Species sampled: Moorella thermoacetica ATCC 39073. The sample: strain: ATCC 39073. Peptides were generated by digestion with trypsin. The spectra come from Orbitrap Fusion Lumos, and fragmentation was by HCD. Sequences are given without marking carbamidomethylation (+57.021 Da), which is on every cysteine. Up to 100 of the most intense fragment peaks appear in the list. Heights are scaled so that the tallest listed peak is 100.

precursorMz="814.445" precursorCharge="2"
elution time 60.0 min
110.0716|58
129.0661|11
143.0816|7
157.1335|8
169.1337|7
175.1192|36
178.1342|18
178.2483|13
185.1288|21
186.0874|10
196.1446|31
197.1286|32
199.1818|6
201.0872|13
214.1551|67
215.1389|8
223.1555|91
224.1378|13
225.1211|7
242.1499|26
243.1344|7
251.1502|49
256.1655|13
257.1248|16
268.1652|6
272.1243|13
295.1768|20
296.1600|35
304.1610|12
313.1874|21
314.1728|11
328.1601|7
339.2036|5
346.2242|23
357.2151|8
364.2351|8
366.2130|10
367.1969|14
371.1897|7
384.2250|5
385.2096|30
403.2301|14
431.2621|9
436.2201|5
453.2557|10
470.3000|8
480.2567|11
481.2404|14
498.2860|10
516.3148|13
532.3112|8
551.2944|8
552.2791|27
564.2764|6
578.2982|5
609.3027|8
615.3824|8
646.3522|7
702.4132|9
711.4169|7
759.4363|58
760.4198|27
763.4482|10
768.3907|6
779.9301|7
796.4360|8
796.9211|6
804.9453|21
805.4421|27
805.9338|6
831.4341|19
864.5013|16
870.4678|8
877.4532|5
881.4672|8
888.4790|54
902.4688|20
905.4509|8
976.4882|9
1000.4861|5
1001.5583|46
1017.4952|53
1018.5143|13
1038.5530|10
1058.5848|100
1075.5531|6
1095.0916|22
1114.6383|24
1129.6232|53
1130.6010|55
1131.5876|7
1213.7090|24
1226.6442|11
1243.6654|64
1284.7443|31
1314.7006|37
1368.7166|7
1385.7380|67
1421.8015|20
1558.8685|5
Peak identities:
175.1192 y1 +R
304.1610 y2 +E
403.2301 y3 +V
516.3148 y4 +I
615.3824 y5 +V
702.4132 y6 +S
759.4363 y7 +G
888.4790 y8 +E
1001.5583 y9 +L
1058.5848 y10 +G
1129.6232 y11 +A
1243.6654 y12 +N
1314.7006 y13 +A
1385.7380 y14 +A
242.1499 b2 +QI
313.1874 b3 +A
384.2250 b4 +A
870.4678 y8-H2O
1226.6442 y12-NH3
1368.7166 y14-NH3
224.1378 b2-H2O
225.1211 b2-NH3
295.1768 b3-H2O
296.1600 b3-NH3
366.2130 b4-H2O
367.1969 b4-NH3
480.2567 b5-H2O
481.2404 b5-NH3
551.2944 b6-H2O
552.2791 b6-NH3
609.3027 b7-NH3
214.1551 a2
804.9453 precursor-H2O²⁺
129.0661 internal AG
143.0816 internal AA
186.0874 internal AN
215.1389 internal LE-CO
243.1344 internal LE
257.1248 internal AAN
328.1601 internal AANA
357.2151 internal GSVI
371.1897 internal AGLE
805.4421 precursor-H2O²⁺ isotope
Top candidate: QIAANAGLEGSVIVER via the M+1 peak
Probability: 0.90
Mods: none
Molecular formula: C69H119N21O24
Calculated monoisotopic mass: 1625.8737 Da
Intensity explained: 51%
Probable second peptide in the scan: LAAELIDAANNTGGAVK [z=2] - b2 185.1288, b3 256.1655, b4 385.2096, y5 431.2621, y6 532.3112, y7 646.3522, y9 831.4341, y10 902.4688, y11 1017.4952